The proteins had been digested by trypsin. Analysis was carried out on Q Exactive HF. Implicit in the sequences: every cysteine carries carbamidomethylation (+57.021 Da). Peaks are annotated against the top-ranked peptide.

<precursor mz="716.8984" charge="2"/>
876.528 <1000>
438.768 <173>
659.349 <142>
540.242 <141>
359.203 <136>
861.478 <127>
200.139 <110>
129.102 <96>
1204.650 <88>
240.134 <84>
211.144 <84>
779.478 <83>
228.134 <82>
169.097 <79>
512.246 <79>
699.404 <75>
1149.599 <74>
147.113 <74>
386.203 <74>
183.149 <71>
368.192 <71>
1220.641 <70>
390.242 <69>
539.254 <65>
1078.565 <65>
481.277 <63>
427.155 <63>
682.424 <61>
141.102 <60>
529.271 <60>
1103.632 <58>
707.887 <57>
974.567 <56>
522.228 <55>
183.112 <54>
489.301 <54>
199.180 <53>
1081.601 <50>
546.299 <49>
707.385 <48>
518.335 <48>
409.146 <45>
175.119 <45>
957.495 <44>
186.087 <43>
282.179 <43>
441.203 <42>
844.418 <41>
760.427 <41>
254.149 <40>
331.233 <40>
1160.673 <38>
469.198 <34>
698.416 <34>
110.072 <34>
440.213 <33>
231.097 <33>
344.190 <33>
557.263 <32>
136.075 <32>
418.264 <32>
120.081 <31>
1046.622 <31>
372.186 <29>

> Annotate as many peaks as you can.
175.119,y(1)
359.203,y(3)
682.424,y(6)
779.478,y(7)
390.242,y(7)++
876.528,y(8)
438.768,y(8)++
1160.673,y(12)
186.087,b(2)
557.263,b(7)
427.155,b(6)-NH3
539.254,b(7)-H2O
540.242,b(7)-NH3
529.271,a(7)
707.887,prec-H2O++
183.149,int LP-CO
211.144,int LP
228.134,int GGL
518.335,int PPPLI

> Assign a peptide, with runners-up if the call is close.
1. ANSGGGLPPPLIPSR, 0.99